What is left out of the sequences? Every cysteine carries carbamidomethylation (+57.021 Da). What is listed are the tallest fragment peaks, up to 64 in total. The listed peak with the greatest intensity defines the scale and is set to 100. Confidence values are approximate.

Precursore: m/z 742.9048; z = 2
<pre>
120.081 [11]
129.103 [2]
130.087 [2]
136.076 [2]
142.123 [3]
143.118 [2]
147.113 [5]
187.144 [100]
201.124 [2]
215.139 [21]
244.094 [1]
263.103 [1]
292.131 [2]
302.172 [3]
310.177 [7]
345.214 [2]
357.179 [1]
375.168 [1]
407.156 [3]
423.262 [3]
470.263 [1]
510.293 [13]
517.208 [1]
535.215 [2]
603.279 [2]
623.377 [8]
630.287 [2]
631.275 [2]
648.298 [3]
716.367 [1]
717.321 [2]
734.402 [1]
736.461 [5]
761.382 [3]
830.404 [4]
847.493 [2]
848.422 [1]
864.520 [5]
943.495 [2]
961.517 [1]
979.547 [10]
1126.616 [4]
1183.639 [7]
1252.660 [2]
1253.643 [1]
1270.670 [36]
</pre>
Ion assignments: 147.113 -> y1 +K, 310.177 -> y2 +Y, 423.262 -> y3 +L, 510.293 -> y4 +S, 623.377 -> y5 +L, 736.461 -> y6 +L, 864.520 -> y7 +Q, 979.547 -> y8 +D, 1126.616 -> y9 +F, 1183.639 -> y10 +G, 1270.670 -> y11 +S, 215.139 -> b2 +TI, 302.172 -> b3 +S, 129.103 -> y1-H2O, 130.087 -> y1-NH3, 847.493 -> y7-NH3, 1252.660 -> y11-H2O, 1253.643 -> y11-NH3, 603.279 -> b6-H2O, 187.144 -> a2, 201.124 -> internal-IS, 244.094 -> internal-DQ, 263.103 -> internal-FD, 292.131 -> internal-SGF, 357.179 -> internal-DQL, 407.156 -> internal-SGFD, 470.263 -> internal-DQLL, 120.081 -> imm. F, 136.076 -> imm. Y
Peptide candidates:
#1 TISGFDQLLSLYK - 99%
Elemental formula: C69H109N15O21; Mass error: +1.9 ppm; Bonds covered: 11 of 12; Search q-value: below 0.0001; Organism: Photorhabdus laumondii; Precursor neutral mass: 1483.795 Da

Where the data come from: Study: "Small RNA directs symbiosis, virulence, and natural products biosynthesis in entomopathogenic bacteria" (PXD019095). Taxon: Photorhabdus laumondii. Cleavage enzyme: trypsin. Measurements were performed with Q Exactive as the instrument.